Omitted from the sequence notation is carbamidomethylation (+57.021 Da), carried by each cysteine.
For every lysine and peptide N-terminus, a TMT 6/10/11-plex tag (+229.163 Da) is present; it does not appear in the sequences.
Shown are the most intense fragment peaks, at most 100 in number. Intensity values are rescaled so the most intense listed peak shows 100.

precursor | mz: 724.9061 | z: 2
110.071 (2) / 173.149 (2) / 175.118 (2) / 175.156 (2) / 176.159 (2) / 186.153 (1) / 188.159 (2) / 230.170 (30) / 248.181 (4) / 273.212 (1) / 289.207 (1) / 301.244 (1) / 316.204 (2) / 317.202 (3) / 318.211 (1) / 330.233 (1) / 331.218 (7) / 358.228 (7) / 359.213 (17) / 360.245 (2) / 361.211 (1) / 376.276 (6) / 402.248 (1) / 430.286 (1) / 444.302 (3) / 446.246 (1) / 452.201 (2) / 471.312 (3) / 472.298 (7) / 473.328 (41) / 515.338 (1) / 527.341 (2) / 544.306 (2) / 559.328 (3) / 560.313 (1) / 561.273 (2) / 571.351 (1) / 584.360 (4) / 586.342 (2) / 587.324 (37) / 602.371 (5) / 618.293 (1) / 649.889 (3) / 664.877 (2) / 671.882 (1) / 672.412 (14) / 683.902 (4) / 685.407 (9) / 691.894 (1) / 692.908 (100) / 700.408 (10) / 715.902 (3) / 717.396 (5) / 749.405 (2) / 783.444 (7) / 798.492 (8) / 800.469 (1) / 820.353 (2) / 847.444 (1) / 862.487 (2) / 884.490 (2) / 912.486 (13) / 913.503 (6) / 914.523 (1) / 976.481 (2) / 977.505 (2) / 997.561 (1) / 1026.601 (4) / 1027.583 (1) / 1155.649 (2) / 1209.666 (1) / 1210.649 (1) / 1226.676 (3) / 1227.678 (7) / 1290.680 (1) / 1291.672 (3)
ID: ELDIM[+15.9949]EPK
Reliability: 0.99
Alternative assignments: none in contention
Chemical formula: C58[13C]8H111N11[15N]2O20S
Theoretical neutral mass: 1447.7998 Da
Share of listed intensity explained: 76%
Bonds covered: 7 of 7
Observed mass: 1447.798 Da
Peak labels:
m/z 230.170: cleaved tag
m/z 331.218: a1
m/z 359.213: b1
m/z 376.276: y1
m/z 444.302: a2
m/z 472.298: b2
m/z 473.328: y2
m/z 559.328: a3
m/z 584.360: y3-H2O
m/z 587.324: b3
m/z 602.371: y3
m/z 672.412: a4
m/z 685.407: y4-CH4SO
m/z 692.908: p-CH4SO^2+
m/z 700.408: b4
m/z 715.902: p-H2O^2+
m/z 749.405: y4
m/z 783.444: b5-CH4SO
m/z 798.492: y5-CH4SO
m/z 847.444: b5
m/z 862.487: y5
m/z 912.486: b6-CH4SO
m/z 976.481: b6
m/z 1026.601: y7-CH4SO

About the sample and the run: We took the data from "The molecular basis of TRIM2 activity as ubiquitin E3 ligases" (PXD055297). The study's record names Homo sapiens and Mus musculus. The sample: method: TMT isobaric labelling, high pH reversed-phase fractionation, nanoLC-MS/MS DDA; fraction: fraction 10. Protease: trypsin. The technique used to fragment the peptides was HCD.